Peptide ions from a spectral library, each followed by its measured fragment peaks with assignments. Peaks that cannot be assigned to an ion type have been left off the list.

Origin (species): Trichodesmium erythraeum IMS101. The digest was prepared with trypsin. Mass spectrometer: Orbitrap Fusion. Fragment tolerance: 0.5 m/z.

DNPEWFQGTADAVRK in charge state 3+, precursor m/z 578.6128
[129.09, 53.3] (y1-18),
[147.09, 28.0] (y1),
[159.07, 33.6] (immonium W),
[212.99, 37.1] (b2-17),
[230.05, 32.1] (b2),
[456.14, 29.9] (b4),
[473.19, 45.5] (y4),
[529.18, 36.9] (b9-18^2),
[588.23, 58.5] (y5),
[640.15, 33.0] (y11^2),
[659.29, 59.9] (y6),
[753.23, 27.5] (y13^2),
[817.34, 100.0] (y8),
[818.33, 63.8] (y8 M+1),
[928.42, 28.6] (y9-17),
[945.40, 52.4] (y9),
[946.36, 32.1] (y9 M+1),
[1092.47, 46.8] (y10)
Probability: 99%

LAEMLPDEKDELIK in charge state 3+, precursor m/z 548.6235
[147.07, 23.9] (y1),
[157.09, 48.2] (a2),
[185.07, 34.9] (b2),
[314.07, 11.1] (b3),
[502.27, 12.5] (y4),
[543.68, 71.6] (y9^2),
[600.74, 11.7] (y10^2),
[617.27, 12.8] (y5),
[745.41, 10.4] (y6),
[874.38, 17.1] (y7),
[989.43, 16.5] (y8),
[990.37, 9.2] (y8 M+1),
[1086.45, 100.0] (y9),
[1087.48, 51.1] (y9 M+1),
[1199.56, 9.0] (y10)
Probability: 99%

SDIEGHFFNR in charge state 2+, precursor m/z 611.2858
[175.00, 26.1] (y1 or a2),
[202.99, 23.7] (b2),
[288.98, 22.9] (y2),
[360.61, 37.7] (y5^2),
[389.15, 24.9] (y6^2),
[583.18, 81.7] (y4),
[584.18, 28.7] (y4 M+1),
[720.20, 55.7] (y5),
[777.30, 100.0] (y6),
[778.29, 50.0] (y6 M+1),
[906.31, 69.2] (y7),
[907.38, 47.6] (y7 M+1)
Probability: 99%

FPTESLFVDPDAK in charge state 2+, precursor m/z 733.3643
[129.09, 14.7] (y1-18),
[147.03, 11.6] (y1),
[217.07, 10.3] (a2),
[218.09, 32.8] (y2),
[227.03, 11.7] (b2-18),
[245.02, 10.5] (b2),
[328.07, 18.3] (b3-18),
[412.13, 11.5] (y4-18),
[430.15, 100.0] (y4),
[431.18, 13.2] (y4 M+1),
[545.16, 16.5] (y5),
[644.23, 9.7] (y6),
[647.24, 10.2] (a6),
[657.24, 9.1] (b6-18),
[791.30, 18.7] (y7),
[991.44, 16.6] (y9),
[1120.44, 10.2] (y10),
[1221.39, 17.0] (y11)
Probability: 99%